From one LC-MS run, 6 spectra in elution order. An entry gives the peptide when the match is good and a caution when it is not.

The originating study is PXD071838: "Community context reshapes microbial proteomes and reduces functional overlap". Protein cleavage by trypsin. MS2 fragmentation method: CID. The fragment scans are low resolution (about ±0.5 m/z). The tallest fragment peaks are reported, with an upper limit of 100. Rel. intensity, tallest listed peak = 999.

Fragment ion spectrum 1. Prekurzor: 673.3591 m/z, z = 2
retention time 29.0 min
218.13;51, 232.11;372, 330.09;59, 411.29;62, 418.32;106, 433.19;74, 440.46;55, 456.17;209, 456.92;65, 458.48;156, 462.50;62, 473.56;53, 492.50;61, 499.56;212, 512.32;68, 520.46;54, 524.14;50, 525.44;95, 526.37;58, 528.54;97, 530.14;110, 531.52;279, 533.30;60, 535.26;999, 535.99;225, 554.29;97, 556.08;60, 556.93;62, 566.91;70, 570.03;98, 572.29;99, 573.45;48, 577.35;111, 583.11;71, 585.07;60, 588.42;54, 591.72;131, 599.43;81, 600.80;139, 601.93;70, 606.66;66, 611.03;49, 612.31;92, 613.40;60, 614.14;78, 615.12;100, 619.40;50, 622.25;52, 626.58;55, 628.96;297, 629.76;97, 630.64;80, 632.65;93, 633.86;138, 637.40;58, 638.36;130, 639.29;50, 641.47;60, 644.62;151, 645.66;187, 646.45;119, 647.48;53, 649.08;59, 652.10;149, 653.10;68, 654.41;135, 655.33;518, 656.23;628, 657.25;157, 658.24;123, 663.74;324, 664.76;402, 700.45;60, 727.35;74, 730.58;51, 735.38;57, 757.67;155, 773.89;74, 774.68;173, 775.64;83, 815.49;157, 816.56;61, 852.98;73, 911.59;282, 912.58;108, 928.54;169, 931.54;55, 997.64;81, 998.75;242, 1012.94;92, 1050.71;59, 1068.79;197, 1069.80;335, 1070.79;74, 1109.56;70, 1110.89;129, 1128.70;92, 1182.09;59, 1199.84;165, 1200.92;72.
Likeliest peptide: YIASHQN(+0.98)LTVAK (90%); else YIASHQ(+0.98)NLTVAK (5%)
The peaks do not settle the modification site.
Calculated mass: 1344.7038 Da; Error: -0.1 ppm; Matched intensity: 31%; Order not shown by the fragments: Y1-I2, S4-H5, T9-V10
Assignments, assuming the first: {"y10++": 535.26, "parent-H2O++": 664.76, "y10": 1069.80, "y8 or b8-NH3": 911.59, "y5": 531.52, "y9": 998.75, "y7": 774.68, "b8": 928.54, "b11": 1199.84, "b7": 815.49, "y7-NH3": 757.67, "y4": 418.32, "b5": 572.29, "b10": 1128.70, "y7 iso1": 775.64, "y10 iso1": 1070.79, "b11 iso1": 1200.92, "b7 iso1": 816.56, "b6": 700.45, "b5 iso1": 573.45}

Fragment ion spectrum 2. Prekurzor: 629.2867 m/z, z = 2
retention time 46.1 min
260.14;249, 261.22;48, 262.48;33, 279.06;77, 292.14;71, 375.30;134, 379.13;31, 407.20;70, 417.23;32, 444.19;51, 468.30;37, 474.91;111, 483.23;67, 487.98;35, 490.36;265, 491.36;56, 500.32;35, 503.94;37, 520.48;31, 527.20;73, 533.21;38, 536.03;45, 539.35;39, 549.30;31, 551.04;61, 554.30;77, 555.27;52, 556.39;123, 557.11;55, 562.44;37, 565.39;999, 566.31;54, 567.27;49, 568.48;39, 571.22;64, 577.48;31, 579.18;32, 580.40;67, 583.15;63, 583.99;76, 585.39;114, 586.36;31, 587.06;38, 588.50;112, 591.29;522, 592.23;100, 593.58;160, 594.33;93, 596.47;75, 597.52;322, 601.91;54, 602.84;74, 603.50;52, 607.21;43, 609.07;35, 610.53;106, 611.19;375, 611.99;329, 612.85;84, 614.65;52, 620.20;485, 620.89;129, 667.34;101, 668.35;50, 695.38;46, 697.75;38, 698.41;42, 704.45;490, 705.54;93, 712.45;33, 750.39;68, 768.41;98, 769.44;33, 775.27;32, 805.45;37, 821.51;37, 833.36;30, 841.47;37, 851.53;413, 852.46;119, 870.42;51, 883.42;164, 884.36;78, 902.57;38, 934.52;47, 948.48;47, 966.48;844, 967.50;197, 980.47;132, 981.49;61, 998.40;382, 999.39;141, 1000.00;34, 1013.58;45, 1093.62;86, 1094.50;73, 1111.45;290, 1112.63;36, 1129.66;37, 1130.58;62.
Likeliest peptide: AGYN(+0.98)M(+15.99)LTDDIK (99%)
Calculated mass: 1256.5595 Da; Error: -0.5 ppm; Matched intensity: 60%; Order not shown by the fragments: A1-G2
Assignments: {"y9++": 565.39, "y8": 966.48, "y5": 591.29, "y6": 704.45, "parent-H2O++": 620.20, "y7": 851.53, "b9": 998.40, "b10": 1111.45, "y4": 490.36, "y2": 260.14, "y8 iso1": 967.50, "b8": 883.42, "b9 iso1": 999.39, "y3": 375.30, "b9-H2O": 980.47, "y7 iso1": 852.46, "y8-H2O++": 474.91, "b6": 667.34, "y5 iso1": 592.23, "b7": 768.41, "y6 iso1": 705.54, "b8 iso1": 884.36, "b5": 554.30, "b3": 292.14, "b4": 407.20, "b7-H2O": 750.39, "y4 iso1": 491.36, "b6 iso1": 668.35, "y8-H2O": 948.48, "b10 iso1": 1112.63, "b7 iso1": 769.44, "a4": 379.13}

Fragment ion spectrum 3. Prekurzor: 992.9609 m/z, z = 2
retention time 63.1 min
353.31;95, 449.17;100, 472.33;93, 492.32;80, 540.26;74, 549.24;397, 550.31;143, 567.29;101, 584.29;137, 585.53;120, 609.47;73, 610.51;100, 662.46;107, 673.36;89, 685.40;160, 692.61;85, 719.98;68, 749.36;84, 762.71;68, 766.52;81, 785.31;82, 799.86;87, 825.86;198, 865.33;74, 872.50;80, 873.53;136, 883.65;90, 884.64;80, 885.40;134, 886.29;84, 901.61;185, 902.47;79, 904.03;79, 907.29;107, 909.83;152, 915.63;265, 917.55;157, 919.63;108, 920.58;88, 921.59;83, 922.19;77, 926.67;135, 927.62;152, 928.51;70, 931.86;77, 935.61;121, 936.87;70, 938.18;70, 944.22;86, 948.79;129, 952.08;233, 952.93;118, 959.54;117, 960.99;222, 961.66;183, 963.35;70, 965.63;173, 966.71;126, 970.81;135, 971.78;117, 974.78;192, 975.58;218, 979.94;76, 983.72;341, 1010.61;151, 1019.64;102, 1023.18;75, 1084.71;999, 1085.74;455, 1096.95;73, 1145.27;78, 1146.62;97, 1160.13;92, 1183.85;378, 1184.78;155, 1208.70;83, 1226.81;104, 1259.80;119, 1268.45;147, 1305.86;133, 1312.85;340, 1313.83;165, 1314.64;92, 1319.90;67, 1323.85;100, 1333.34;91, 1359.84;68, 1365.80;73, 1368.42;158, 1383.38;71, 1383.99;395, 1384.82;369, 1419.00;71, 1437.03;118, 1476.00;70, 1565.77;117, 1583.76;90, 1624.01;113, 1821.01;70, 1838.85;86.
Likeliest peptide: NN(+0.98)GDSIAEVTGTYLGPTM(+15.99)K (80%); else N(+0.98)NGDSIAEVTGTYLGPTM(+15.99)K (20%)
The peaks do not settle the modification site.
Assignments, assuming the first: {"y10": 1084.71, "y10 iso1": 1085.74, "y13": 1383.99, "y11": 1183.85, "y13 iso1": 1384.82, "y9": 983.72, "y12": 1312.85, "b9": 901.61, "y9-H2O": 965.63, "y12 iso1": 1313.83, "y11 iso1": 1184.78, "y8": 926.67, "b13-H2O": 1305.86, "y9-H2O iso1": 966.71, "y6": 662.46, "b13": 1323.85, "b5-NH3": 472.33, "b9-H2O": 883.65, "b7": 673.36, "y13++": 692.61, "y14++": 749.36, "y4 or y9++": 492.32, "b9 iso1": 902.47, "y13-H2O": 1365.80, "b15-H2O": 1476.00, "b18-H2O": 1821.01}

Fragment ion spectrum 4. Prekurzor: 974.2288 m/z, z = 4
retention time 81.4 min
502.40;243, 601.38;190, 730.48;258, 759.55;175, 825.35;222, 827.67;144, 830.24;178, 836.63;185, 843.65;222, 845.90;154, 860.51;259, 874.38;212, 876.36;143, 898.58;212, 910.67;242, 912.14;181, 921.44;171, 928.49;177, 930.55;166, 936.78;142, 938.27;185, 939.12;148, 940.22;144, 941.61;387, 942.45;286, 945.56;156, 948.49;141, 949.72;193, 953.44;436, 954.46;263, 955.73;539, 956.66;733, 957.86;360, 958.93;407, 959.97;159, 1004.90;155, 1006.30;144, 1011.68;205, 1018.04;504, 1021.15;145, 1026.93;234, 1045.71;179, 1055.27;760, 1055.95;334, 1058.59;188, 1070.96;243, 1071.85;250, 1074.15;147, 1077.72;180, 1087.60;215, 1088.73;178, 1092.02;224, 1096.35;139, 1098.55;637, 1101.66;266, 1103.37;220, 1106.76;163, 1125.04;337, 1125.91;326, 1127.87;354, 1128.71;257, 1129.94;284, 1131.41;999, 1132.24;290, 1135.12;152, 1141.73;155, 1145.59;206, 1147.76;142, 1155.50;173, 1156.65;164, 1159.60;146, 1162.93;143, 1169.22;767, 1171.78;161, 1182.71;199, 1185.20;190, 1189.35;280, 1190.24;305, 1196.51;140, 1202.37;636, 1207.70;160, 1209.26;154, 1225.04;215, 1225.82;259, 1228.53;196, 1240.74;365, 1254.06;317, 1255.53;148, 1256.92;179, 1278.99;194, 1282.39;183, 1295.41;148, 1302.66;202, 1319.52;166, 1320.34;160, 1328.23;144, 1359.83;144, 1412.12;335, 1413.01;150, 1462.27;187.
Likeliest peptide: LSEEDPTFQVHTNHETGQTIIAGMGEVQLEVIVDR isolated at M+1 (25%); else LSEEDPTFQVHTN(+0.98)HETGQTIIAGMGEVQLEVIVDR (20%); else LSEEDPTFQVHTNHETGQ(+0.98)TIIAGMGEVQLEVIVDR (20%); else LSEEDPTFQ(+0.98)VHTNHETGQTIIAGMGEVQLEVIVDR (15%)
Assignments, assuming the first: {"b31+++": 1131.41, "b32+++": 1169.22, "b29+++": 1055.27, "b30+++": 1098.55, "b33+++": 1202.37, "b26++": 1412.12, "b23++": 1254.06, "y6": 730.48, "y4": 502.40, "y7": 843.65, "b22++": 1225.04, "y5": 601.38}

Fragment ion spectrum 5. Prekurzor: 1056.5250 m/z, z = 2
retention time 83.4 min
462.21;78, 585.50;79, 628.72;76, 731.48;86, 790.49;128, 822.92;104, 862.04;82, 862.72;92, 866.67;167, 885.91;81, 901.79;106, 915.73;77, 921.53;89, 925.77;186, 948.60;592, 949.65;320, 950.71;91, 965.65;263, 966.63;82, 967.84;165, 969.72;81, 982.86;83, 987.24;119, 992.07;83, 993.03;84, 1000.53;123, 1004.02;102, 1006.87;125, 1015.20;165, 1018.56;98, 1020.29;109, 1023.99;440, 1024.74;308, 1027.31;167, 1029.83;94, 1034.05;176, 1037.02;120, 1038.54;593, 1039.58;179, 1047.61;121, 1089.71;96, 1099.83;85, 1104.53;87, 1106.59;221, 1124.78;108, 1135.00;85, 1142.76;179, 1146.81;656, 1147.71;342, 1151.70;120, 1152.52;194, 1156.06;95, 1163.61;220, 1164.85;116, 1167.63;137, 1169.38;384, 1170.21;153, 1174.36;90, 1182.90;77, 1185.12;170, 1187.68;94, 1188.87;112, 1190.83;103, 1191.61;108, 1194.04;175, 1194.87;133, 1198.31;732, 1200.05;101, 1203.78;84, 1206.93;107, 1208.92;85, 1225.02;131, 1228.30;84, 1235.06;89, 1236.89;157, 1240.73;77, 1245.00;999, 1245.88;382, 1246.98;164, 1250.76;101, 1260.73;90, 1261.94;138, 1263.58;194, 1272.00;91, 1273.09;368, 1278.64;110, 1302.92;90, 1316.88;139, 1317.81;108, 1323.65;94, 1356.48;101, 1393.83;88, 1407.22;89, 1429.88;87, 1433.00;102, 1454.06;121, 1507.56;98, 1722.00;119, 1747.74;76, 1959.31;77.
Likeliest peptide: M(+15.99)NKYELAVVVSANVDDEAK isolated at M+1 (99%)
Calculated mass: 2110.0252 Da; Matched intensity: 22%; Order not shown by the fragments: Y4-E5, N13-D15, D16-K19
Assignments: {"y11": 1146.81, "y9": 948.60, "y11 iso1": 1147.71, "y9 iso1": 949.65, "b8": 965.65, "b10": 1163.61, "y17++": 925.77, "b7": 866.67, "y13": 1316.88, "y7": 790.49, "y16": 1722.00, "y13 iso1": 1317.81, "b11": 1250.76, "y14": 1429.88, "y18++": 982.86, "b8 iso1": 966.63, "y4": 462.21}

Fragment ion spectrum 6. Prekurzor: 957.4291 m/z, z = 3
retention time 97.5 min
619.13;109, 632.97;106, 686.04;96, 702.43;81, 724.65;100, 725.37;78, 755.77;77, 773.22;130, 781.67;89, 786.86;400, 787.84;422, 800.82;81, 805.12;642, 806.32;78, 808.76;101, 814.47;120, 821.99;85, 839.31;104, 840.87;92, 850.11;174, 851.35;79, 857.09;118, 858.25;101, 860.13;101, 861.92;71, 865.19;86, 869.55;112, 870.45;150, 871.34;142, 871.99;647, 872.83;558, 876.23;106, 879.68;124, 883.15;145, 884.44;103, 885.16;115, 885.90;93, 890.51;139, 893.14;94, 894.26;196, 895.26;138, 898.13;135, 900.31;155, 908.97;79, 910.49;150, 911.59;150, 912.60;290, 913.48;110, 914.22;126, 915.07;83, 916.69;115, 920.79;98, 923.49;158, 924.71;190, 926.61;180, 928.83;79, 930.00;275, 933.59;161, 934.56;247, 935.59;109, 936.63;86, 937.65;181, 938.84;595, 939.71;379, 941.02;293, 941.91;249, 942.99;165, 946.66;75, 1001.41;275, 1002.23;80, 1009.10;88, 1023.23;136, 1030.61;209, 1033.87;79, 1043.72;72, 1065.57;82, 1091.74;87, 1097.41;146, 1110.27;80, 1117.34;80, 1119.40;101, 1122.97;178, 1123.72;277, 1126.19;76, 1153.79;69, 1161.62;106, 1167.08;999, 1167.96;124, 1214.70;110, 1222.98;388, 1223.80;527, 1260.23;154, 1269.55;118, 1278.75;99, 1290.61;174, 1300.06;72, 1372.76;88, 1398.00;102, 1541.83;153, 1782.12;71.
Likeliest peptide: GYGFISDEAGN(+0.98)DVFVHYSGLNM(+15.99)EGFK (80%); else GYGFISDEAGNDVFVHYSGLN(+0.98)M(+15.99)EGFK (5%); else GYGFISDEAGNDVFVHYSGLNM(+15.99)EGFK isolated at M+1 (5%)
Assignments, assuming the first: {"y21++": 1167.08, "y25+++": 938.84, "y22++": 1223.80, "b15++": 786.86, "y20++": 1123.72, "y18++": 1001.41, "y16++": 937.65, "y13++": 773.22, "b8": 869.55, "y10": 1161.62, "b19++": 1009.10, "b20++": 1065.57}